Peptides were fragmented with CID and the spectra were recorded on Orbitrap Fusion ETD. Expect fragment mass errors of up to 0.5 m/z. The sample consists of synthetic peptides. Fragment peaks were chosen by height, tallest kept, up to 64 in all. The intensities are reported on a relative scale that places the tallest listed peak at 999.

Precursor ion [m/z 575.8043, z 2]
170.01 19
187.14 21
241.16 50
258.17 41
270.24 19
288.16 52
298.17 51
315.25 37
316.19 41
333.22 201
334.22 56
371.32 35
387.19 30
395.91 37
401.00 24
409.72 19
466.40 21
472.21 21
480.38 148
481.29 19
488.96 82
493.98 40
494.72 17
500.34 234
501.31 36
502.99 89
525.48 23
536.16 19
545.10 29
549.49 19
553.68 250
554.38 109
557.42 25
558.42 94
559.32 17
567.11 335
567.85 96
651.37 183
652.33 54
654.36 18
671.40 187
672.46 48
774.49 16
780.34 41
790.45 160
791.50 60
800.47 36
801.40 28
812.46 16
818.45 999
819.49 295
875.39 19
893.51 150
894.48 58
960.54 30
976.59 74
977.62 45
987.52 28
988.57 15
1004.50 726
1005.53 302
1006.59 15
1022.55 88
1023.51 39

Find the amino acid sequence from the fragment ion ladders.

The neutral mass is 1149.594 Da for the 2+ precursor at m/z 575.8043.

y series from the C-terminal end, starting value H2O + H+ (19.018):
y2 333.22: +314.20 = a gap consistent with K/Q + W
y3 480.38: +147.16 = F
y5 651.37: +170.99 = a gap consistent with G + N
y6 780.34: +128.97 = E
y7 893.51: +113.17 = L/I
Final y -> MH+: 257.09 = a gap consistent with A + W, or C(+57.02) + P, or E + K/Q, or R + T

b series, N-terminal end first, starting from the mass of a proton (1.007):
b2 258.17: +257.16 = a gap consistent with A + W, or C(+57.02) + P, or E + K/Q, or R + T
b3 371.32: +113.15 = L/I
b4 500.34: +129.02 = E
b5 557.42: +57.08 = G
b6 671.40: +113.98 = N
b7 818.45: +147.05 = F
b8 1004.50: +186.05 = W
Last b ion to whole peptide (MH+, less water): 128.09 = K/Q

So far the sequence reads (257.16 Da)LEGNFW(K/Q), with masses in place of the unread parts. I and L are not distinguished.

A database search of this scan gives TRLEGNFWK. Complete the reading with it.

Gap 257.16 -> TR (257.149)
Peptide mass: 1149.593 Da (calculated).

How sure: 99%
Peaks accounted for: b_2-NH3 = 241.16; b_2 = 258.17; y_2-H2O = 315.25; y_2-NH3 = 316.19; y_2 = 333.22; b_3 = 371.32; y_3 = 480.38; y_3 M+1 = 481.29; b_4 = 500.34; b_4 M+1 = 501.31; b_8^2 = 502.99; y_8^2 = 525.48; b_5 = 557.42; precursor-H2O^2 = 567.11; y_5 = 651.37; y_5 M+1 = 652.33; b_6-NH3 = 654.36; b_6 = 671.40; b_6 M+1 = 672.46; y_6 = 780.34; a_7 = 790.45; b_7-H2O = 800.47; b_7 = 818.45; b_7 M+1 = 819.49; y_7 = 893.51; y_7 M+1 = 894.48; a_8 = 976.59; b_8-NH3 = 987.52; b_8-NH3 M+1 = 988.57; b_8 = 1004.50; b_8 M+1 = 1005.53